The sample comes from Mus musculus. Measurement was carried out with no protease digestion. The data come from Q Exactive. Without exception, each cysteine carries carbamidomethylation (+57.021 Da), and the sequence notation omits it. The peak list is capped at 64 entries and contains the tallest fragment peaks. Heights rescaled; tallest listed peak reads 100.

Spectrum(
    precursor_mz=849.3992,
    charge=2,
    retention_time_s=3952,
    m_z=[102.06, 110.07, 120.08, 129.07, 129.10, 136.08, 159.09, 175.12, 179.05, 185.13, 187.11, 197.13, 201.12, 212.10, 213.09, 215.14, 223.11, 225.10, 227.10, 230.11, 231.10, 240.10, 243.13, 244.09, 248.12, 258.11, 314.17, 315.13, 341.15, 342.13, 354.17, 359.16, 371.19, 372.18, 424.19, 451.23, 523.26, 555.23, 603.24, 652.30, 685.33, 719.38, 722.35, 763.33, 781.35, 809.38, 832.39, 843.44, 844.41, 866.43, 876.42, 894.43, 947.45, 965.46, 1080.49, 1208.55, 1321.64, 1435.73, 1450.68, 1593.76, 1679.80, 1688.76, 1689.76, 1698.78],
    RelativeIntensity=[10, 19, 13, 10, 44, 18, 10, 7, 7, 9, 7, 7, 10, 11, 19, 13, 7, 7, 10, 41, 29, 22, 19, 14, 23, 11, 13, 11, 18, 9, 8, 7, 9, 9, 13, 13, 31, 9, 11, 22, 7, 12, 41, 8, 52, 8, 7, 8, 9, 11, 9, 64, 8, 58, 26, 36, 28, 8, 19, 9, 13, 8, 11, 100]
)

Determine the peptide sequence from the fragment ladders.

Precursor at m/z 849.3992 and 2+, hence neutral mass 1696.784 Da.

The b series is read from the N-terminus and starts from a proton (1.007):
b2 225.10: +224.09 = a gap that could be H + S
b4 424.19: +199.09 = a gap that could be A + Q
b5 523.26: +99.07 = V
b6 652.30: +129.04 = E
b7 781.35: +129.05 = E
b8 894.43: +113.08 = L/I
b9 965.46: +71.03 = A
b10 1080.49: +115.03 = D
b11 1208.55: +128.06 = Q
b12 1321.64: +113.09 = L/I
b13 1450.68: +129.04 = E
The last b ion falls 229.10 short of MH+ minus water, which corresponds to a gap that could be Q + T

The steps fix [gap 224.09][gap 199.09]VEELADQLE[gap 229.10], where a mass stands for residues that they leave open. Leu and Ile weigh the same, so both are written L.

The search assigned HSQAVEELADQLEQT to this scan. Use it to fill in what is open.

HS weighs 224.091, for the gap of 224.09.
QA weighs 199.096, for the gap of 199.09.
QT weighs 229.106, for the gap of 229.10.
Total: 1696.790 Da calculated, 1696.784 Da from the precursor.

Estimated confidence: 99%
Annotation:
  894.43 b8
  965.46 b9
  781.35 b7
  230.11 y2-H2O
  1208.55 b11
  523.26 b5
  231.10 y2-NH3
  1321.64 b12
  1080.49 b10
  248.12 y2
  652.30 b6
  240.10 int(EQ-H2O)
  110.07 immonium H
  243.13 int(EL)
  1450.68 b13
  244.09 int(DQ)
  314.17 int(ELA)
  215.14 int(EL-CO)
  424.19 b4
  258.11 int(EQ)
  315.13 int(ADQ)
  866.43 a8
  102.06 y1-H2O
  371.19 int(QLE)
  876.42 b8-H2O
  185.13 int(LA)
  372.18 int(EEL)
  947.45 b9-H2O
  354.17 int(EEL-H2O)
  763.33 b7-H2O
  359.16 y3-H2O
  225.10 b2